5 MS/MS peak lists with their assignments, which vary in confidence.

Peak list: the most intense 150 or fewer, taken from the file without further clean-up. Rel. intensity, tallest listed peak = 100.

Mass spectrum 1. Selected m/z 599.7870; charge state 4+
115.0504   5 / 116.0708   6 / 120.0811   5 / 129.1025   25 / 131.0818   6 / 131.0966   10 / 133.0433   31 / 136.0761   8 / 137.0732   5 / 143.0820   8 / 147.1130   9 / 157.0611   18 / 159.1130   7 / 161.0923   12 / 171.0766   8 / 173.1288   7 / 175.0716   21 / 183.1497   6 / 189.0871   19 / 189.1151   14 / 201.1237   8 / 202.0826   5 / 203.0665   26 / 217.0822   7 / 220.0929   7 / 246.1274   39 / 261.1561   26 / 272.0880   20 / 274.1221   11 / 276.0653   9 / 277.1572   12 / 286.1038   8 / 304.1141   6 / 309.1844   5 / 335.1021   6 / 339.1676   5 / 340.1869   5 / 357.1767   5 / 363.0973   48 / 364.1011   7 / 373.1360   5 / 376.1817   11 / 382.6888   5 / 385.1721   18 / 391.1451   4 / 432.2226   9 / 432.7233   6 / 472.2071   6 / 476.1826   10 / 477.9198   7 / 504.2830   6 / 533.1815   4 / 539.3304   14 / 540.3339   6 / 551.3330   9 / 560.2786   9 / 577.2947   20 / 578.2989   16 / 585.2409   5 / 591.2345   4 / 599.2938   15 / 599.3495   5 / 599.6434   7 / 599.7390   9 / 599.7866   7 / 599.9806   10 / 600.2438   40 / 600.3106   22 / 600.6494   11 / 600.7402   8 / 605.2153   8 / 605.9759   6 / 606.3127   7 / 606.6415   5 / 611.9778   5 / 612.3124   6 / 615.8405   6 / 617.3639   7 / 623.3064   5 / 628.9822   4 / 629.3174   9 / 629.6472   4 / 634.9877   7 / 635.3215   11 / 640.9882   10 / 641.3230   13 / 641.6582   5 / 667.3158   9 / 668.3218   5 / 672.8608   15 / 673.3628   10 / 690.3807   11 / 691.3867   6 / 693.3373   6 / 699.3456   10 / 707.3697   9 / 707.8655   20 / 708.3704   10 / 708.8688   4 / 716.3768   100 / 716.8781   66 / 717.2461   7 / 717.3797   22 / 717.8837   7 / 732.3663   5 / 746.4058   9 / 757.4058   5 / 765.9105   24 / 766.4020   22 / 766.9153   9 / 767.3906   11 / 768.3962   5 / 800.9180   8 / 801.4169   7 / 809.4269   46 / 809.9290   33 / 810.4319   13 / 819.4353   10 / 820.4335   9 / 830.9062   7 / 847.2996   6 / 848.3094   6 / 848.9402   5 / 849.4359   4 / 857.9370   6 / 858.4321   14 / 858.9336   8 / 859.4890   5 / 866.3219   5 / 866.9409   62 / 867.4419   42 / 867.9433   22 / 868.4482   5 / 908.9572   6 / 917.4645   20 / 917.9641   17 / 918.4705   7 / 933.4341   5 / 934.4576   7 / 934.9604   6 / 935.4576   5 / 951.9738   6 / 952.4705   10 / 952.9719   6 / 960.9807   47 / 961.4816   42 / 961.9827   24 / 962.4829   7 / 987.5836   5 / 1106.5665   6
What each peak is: y1-H2O = 129.1025; y2++ = 131.0818; imm(C(cam)) = 133.0433; y1 = 147.1130; int(ST-CO) = 161.0923; int(ST-H2O) = 171.0766; int(IS-CO) = 173.1288; a2 = 175.0716; int(ST) = 189.0871; int(IS) = 201.1237; int(SN) = 202.0826; b2 = 203.0665; int(TD) = 217.0822; int(C(cam)I-CO) = 246.1274; y2 = 261.1561; int(C(cam)I) = 274.1221; int(DC(cam)) = 276.0653; int(STD-H2O) = 286.1038; int(STD) = 304.1141; y5++ = 309.1844; a3 = 335.1021; b3 = 363.0973; b3 iso1 = 364.1011; y3 = 376.1817; int(STDS) = 391.1451; b4 = 476.1826; y12+++ = 477.9198; y4 = 504.2830; precursor++++ = 599.7866; y16+++ = 611.9778; y16+++ iso1 = 612.3124; y10++ = 615.8405; y5 = 617.3639; y17+++ = 640.9882; y17+++ iso1 = 641.3230; y17+++ iso2 = 641.6582; y11++ = 672.8608; y11++ iso1 = 673.3628; y12-H2O++ = 707.3697; y12-NH3++ = 707.8655; y12-NH3++ iso1 = 708.3704; y12-NH3++ iso2 = 708.8688; y12++ = 716.3768; y12++ iso1 = 716.8781; y12++ iso2 = 717.3797; y12++ iso3 = 717.8837; y6 = 746.4058; y13++ = 765.9105; y13++ iso1 = 766.4020; y13++ iso2 = 766.9153; y14-NH3++ = 800.9180; y14-NH3++ iso1 = 801.4169; y14++ = 809.4269; y14++ iso1 = 809.9290; y14++ iso2 = 810.4319; b8-H2O = 848.3094; y15-H2O++ = 857.9370; y15-NH3++ = 858.4321; y15-NH3++ iso1 = 858.9336; y7 = 859.4890; b8 = 866.3219; y15++ = 866.9409; y15++ iso1 = 867.4419; y15++ iso2 = 867.9433; y15++ iso3 = 868.4482; y16-NH3++ = 908.9572; y16++ = 917.4645; y16++ iso1 = 917.9641; y16++ iso2 = 918.4705; y17-H2O++ = 951.9738; y17-NH3++ = 952.4705; y17-NH3++ iso1 = 952.9719; y17++ = 960.9807; y17++ iso1 = 961.4816; y17++ iso2 = 961.9827; y17++ iso3 = 962.4829; y8 = 987.5836
Potential peptides: {"SDC(cam)ISTDSVSNNEKIELKDNK": "99%"}
PTMs: carbamidomethylation on C3
Monoisotopic mass: 2395.1173 Da
Precursor mass error: +0.7 ppm
Observed mass: 2395.119 Da

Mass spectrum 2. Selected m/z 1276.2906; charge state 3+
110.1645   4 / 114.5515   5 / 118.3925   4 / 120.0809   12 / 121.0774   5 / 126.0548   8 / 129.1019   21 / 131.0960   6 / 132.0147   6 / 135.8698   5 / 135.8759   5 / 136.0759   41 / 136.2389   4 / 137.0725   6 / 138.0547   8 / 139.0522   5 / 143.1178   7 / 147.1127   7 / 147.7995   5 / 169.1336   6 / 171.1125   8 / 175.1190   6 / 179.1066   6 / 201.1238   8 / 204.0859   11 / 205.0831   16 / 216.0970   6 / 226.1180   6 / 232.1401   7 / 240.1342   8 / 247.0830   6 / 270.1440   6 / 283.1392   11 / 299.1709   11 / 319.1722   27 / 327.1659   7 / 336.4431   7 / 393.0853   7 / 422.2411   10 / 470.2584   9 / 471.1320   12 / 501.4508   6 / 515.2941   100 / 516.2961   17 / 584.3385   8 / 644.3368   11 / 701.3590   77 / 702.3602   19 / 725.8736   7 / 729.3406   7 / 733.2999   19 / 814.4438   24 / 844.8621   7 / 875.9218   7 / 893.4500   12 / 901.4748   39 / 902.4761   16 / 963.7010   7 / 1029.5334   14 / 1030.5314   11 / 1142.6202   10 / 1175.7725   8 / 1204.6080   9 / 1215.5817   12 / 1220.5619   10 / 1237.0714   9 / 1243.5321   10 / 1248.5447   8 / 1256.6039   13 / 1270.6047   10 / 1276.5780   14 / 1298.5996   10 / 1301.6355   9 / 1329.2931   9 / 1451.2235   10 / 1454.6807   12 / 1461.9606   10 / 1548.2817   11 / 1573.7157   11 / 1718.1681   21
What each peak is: none made
Potential peptides: unassigned
Observed mass: 3825.850 Da

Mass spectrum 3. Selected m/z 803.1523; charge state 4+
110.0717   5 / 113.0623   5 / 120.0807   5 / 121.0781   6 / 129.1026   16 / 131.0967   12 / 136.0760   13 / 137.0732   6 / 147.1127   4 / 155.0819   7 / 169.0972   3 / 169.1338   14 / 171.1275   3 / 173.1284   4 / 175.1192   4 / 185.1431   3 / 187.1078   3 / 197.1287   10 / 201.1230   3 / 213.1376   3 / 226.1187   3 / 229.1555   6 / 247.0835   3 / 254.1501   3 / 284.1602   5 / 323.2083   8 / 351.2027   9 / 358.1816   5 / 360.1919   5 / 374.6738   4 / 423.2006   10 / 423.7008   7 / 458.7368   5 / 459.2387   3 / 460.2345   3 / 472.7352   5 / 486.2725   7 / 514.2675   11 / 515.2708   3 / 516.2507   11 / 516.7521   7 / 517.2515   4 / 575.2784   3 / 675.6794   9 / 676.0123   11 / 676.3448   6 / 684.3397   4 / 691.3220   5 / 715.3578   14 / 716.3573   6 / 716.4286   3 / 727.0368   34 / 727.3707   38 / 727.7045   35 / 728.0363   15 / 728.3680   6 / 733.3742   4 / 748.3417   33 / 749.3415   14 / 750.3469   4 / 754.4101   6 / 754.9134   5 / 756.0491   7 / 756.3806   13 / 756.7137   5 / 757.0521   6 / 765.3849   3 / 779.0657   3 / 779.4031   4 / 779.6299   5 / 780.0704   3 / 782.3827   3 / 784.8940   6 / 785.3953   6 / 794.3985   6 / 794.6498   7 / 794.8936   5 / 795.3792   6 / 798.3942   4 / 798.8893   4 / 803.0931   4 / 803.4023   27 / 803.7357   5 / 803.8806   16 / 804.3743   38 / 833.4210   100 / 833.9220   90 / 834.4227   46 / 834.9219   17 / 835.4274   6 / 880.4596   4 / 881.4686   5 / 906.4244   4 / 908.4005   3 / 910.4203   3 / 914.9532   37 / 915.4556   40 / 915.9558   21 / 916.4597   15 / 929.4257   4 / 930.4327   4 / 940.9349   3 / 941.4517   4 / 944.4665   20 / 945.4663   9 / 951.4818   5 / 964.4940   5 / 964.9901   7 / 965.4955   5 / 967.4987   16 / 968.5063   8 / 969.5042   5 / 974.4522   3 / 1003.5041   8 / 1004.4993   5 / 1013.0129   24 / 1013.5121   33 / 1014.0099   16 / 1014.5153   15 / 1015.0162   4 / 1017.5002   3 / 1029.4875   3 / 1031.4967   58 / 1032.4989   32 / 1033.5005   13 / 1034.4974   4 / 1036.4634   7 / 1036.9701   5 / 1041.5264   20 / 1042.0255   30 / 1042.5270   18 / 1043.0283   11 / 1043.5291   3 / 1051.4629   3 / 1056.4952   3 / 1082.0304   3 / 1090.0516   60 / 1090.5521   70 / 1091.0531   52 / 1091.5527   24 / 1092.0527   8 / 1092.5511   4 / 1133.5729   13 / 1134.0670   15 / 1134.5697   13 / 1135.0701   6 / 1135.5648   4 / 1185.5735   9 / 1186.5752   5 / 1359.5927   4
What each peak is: imm(Y) = 136.0760; int(GP) = 155.0819; int(VS-H2O) = 169.0972; int(PV-CO) = 169.1338; y1 = 175.1192; int(VS) = 187.1078; int(PV) = 197.1287; int(PGA) = 226.1187; int(GPV) = 254.1501; int(PVS) = 284.1602; int(PGPV) = 351.2027; y7++ = 358.1816; int(PVY) = 360.1919; b8++ = 374.6738; b9++ = 423.2006; b9++ iso1 = 423.7008; b4 = 460.2345; b10++ = 472.7352; int(PGPVY) = 514.2675; int(PGPVY) iso1 = 515.2708; b11++ = 516.2507; b11++ iso1 = 516.7521; b11++ iso2 = 517.2515; y21+++ = 675.6794; y21+++ iso1 = 676.0123; y21+++ iso2 = 676.3448; b8-CH4SO = 684.3397; b7 = 691.3220; y7 = 715.3578; y7 iso1 = 716.3573; y23+++ = 727.0368; y23+++ iso1 = 727.3707; y23+++ iso2 = 727.7045; y23+++ iso3 = 728.0363; b8 = 748.3417; b8 iso1 = 749.3415; b8 iso2 = 750.3469; y24+++ = 756.0491; y16++ = 756.3806; y17++ = 784.8940; y17++ iso1 = 785.3953; y18++ = 833.4210; y18++ iso1 = 833.9220; y18++ iso2 = 834.4227; y18++ iso3 = 834.9219; b10-CH4SO = 880.4596; y19++ = 914.9532; y19++ iso1 = 915.4556; y19++ iso2 = 915.9558; a10 = 916.4597; b10 = 944.4665; b10 iso1 = 945.4663; y20++ = 964.4940; y20++ iso1 = 964.9901; y20++ iso2 = 965.4955; b11-CH4SO = 967.4987; b11-CH4SO iso1 = 968.5063; b11-CH4SO iso2 = 969.5042; a11 = 1003.5041; a11 iso1 = 1004.4993; y21++ = 1013.0129; y21++ iso1 = 1013.5121; y21++ iso2 = 1014.0099; y21++ iso3 = 1014.5153; b11 = 1031.4967; b11 iso1 = 1032.4989; b11 iso2 = 1033.5005; b11 iso3 = 1034.4974; y22++ = 1041.5264; y22++ iso1 = 1042.0255; y22++ iso2 = 1042.5270; y22++ iso3 = 1043.0283; y11-NH3 = 1056.4952; y23++ = 1090.0516; y23++ iso1 = 1090.5521; y23++ iso2 = 1091.0531; y23++ iso3 = 1091.5527; y24++ = 1133.5729; y24++ iso1 = 1134.0670; y24++ iso2 = 1134.5697; y24++ iso3 = 1135.0701; b13 = 1185.5735; b13 iso1 = 1186.5752
Potential peptides: {"RGM(ox)VSSGGPVSPGPVYPGGRPGAGGLMPGMPGTR": "99%"}
PTMs: oxidation on M3
Monoisotopic mass: 3208.5692 Da
Precursor mass error: +3.4 ppm
Organism: Arabidopsis thaliana
Observed mass: 3208.580 Da

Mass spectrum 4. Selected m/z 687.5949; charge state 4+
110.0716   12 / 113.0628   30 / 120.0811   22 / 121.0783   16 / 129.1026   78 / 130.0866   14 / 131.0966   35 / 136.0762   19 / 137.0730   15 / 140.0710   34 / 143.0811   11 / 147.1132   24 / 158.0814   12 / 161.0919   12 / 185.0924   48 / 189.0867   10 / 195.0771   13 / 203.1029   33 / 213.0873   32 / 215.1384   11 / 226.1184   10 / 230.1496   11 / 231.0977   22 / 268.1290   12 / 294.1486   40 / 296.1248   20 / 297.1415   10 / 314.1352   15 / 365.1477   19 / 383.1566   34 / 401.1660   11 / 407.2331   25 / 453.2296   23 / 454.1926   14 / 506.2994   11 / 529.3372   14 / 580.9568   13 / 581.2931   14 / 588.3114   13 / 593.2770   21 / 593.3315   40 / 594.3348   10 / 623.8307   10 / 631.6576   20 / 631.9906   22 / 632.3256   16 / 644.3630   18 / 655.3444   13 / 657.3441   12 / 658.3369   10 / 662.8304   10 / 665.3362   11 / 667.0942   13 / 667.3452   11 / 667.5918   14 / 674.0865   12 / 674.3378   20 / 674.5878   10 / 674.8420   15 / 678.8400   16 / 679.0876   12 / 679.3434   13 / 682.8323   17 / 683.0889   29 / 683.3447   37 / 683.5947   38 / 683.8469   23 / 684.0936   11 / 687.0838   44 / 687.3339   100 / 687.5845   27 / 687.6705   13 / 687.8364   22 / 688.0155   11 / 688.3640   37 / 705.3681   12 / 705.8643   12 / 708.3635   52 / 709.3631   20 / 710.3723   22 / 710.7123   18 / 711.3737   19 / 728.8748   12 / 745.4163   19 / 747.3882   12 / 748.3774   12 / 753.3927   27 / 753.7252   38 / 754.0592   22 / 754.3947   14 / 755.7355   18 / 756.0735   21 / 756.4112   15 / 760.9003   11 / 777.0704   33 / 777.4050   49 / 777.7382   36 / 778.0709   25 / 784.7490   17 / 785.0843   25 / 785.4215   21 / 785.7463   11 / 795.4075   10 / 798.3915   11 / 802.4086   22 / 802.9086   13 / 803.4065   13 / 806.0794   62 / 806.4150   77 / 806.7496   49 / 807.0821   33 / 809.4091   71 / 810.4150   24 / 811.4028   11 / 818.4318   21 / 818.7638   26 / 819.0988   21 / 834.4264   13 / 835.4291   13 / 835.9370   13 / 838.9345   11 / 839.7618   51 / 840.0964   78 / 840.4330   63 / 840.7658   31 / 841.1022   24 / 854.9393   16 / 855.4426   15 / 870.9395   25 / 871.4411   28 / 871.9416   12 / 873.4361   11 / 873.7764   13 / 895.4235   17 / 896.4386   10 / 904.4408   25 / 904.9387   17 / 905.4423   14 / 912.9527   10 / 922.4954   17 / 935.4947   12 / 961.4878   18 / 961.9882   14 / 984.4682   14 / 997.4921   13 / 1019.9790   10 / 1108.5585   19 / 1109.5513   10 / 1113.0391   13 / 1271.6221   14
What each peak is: imm(H) = 110.0716; imm(F) = 120.0811; y1-H2O = 129.1026; y1-NH3 = 130.0866; imm(Y) = 136.0762; y1 = 147.1132; int(TS-CO) = 161.0919; int(TS) = 189.0867; a2 = 203.1029; b2-H2O = 213.0873; int(IT) = 215.1384; y2-CH4SO = 230.1496; b2 = 231.0977; y2 = 294.1486; b3-H2O = 314.1352; b4-H2O = 401.1660; y3 = 407.2331; y4 = 506.2994; y5-CH4SO = 529.3372; y15+++ = 580.9568; y15+++ iso1 = 581.2931; y5 = 593.3315; y5 iso1 = 594.3348; y6-CH4SO = 644.3630; y23++++ = 655.3444; precursor-H2O++++ = 683.0889; precursor-NH3++++ = 683.3447; precursor-NH3++++ iso1 = 683.5947; precursor-NH3++++ iso2 = 683.8469; precursor-NH3++++ iso3 = 684.0936; y6 = 708.3635; y6 iso1 = 709.3631; y18+++ = 710.3723; y18+++ iso1 = 710.7123; y13++ = 728.8748; y7-CH4SO = 745.4163; y19+++ = 753.3927; y19+++ iso1 = 753.7252; y19+++ iso2 = 754.0592; y19+++ iso3 = 754.3947; y20+++ = 777.0704; y20+++ iso1 = 777.4050; y20+++ iso2 = 777.7382; y20+++ iso3 = 778.0709; y14++ = 802.4086; y14++ iso1 = 802.9086; y14++ iso2 = 803.4065; y21+++ = 806.0794; y21+++ iso1 = 806.4150; y21+++ iso2 = 806.7496; y21+++ iso3 = 807.0821; y7 = 809.4091; y7 iso1 = 810.4150; b14-H2O++ = 811.4028; y15-CH4SO++ = 838.9345; y22+++ = 839.7618; y22+++ iso1 = 840.0964; y22+++ iso2 = 840.4330; y22+++ iso3 = 840.7658; y15++ = 870.9395; y15++ iso1 = 871.4411; y15++ iso2 = 871.9416; y23+++ = 873.4361; y23+++ iso1 = 873.7764; b16-H2O++ = 904.4408; b16-H2O++ iso1 = 904.9387; b16-H2O++ iso2 = 905.4423; y8 = 922.4954; y10 = 1108.5585; y10 iso1 = 1109.5513; b20-NH3++ = 1113.0391; y11 = 1271.6221
Potential peptides: {"ETTSAEFLKHFGKYGEITDSVIM(ox)K": "99%"}
PTMs: oxidation on M23
Monoisotopic mass: 2746.3524 Da
Precursor mass error: -0.7 ppm
Observed mass: 2746.350 Da

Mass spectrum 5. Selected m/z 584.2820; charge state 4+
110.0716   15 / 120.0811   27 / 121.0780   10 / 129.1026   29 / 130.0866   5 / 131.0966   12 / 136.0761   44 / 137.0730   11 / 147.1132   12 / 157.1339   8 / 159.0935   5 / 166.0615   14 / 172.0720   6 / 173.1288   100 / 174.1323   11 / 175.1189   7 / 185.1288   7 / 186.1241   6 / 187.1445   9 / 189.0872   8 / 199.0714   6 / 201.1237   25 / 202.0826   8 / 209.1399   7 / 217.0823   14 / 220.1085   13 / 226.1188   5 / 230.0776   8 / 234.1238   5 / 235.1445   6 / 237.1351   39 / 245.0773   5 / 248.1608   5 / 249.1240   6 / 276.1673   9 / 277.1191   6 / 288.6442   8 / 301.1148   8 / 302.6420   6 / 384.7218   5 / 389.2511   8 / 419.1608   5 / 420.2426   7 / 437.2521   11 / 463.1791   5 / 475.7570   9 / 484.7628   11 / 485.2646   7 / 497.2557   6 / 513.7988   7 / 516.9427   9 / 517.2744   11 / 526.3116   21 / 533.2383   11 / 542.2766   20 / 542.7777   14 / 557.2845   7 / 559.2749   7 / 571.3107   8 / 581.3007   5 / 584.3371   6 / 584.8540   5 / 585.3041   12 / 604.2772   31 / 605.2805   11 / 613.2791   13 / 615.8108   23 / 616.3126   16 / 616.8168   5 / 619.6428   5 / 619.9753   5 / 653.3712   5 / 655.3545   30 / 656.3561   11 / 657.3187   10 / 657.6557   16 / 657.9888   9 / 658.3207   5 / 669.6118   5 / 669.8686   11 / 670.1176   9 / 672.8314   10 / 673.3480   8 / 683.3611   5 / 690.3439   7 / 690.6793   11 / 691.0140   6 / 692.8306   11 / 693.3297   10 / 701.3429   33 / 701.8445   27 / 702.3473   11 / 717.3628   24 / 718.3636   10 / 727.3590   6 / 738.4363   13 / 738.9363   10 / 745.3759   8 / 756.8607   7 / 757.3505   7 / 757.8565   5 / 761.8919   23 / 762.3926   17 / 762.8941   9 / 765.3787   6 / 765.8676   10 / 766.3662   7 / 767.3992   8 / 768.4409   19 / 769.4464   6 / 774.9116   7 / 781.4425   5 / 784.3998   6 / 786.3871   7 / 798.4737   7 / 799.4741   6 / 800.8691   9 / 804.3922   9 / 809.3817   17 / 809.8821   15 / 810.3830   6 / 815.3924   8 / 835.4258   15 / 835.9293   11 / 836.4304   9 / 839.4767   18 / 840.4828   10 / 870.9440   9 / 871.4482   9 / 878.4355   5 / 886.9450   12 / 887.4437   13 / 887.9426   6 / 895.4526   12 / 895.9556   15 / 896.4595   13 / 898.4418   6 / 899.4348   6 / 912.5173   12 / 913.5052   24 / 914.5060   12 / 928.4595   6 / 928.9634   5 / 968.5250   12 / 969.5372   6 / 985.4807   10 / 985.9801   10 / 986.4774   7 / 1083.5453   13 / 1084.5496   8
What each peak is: imm(H) = 110.0716; b3-H2O++ = 120.0811; y1 = 175.1189; b2 = 186.1241; y2 = 276.1673; int(EGN) = 301.1148; b6++ = 302.6420; y6++ = 384.7218; y3 = 389.2511; int(AM(ox)EA) = 419.1608; y7++ = 420.2426; int(FDEA) = 463.1791; y8-H2O++ = 475.7570; y8++ = 484.7628; y8++ iso1 = 485.2646; y4 = 526.3116; b5 = 533.2383; y9++ = 542.2766; y9++ iso1 = 542.7777; b6 = 604.2772; b6 iso1 = 605.2805; y10++ = 615.8108; y10++ iso1 = 616.3126; y10++ iso2 = 616.8168; b7-CH4SO = 653.3712; y5 = 655.3545; y5 iso1 = 656.3561; y11++ = 672.8314; y12-NH3++ = 692.8306; y12-NH3++ iso1 = 693.3297; y12++ = 701.3429; y12++ iso1 = 701.8445; y12++ iso2 = 702.3473; b7 = 717.3628; b7 iso1 = 718.3636; y13-H2O++ = 756.8607; y13-NH3++ = 757.3505; y13-NH3++ iso1 = 757.8565; y13++ = 765.8676; y13++ iso1 = 766.3662; y6 = 768.4409; y6 iso1 = 769.4464; b8-H2O = 786.3871; y14-NH3++ = 800.8691; b8 = 804.3922; y14++ = 809.3817; y14++ iso1 = 809.8821; y14++ iso2 = 810.3830; y7 = 839.4767; y7 iso1 = 840.4828; y8 = 968.5250; y8 iso1 = 969.5372; y9 = 1083.5453; y9 iso1 = 1084.5496
Potential peptides: {"GKAM(ox)EALSEGNFDEAIEHLTR": "99%"}
PTMs: oxidation on M4
Monoisotopic mass: 2333.0958 Da
Precursor mass error: +1.3 ppm
Organism: Arabidopsis thaliana
Observed mass: 2333.099 Da

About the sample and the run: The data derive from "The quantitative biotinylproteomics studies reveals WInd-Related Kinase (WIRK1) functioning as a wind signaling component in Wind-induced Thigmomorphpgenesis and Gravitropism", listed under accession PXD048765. Sampled organism(s): Arabidopsis thaliana. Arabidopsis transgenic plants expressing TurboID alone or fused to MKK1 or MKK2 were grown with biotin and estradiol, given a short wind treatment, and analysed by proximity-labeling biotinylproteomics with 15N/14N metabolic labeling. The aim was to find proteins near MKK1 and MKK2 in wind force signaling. Aerial tissue urea extraction, streptavidin enrichment of biotinylproteins, SDS-PAGE in-gel trypsin digestion, streptavidin enrichment of biotinylpeptides, C18 nanoLC, Orbitrap Fusion Lumos, HCD, data-dependent acquisition. These spectra were measured on Orbitrap Fusion Lumos.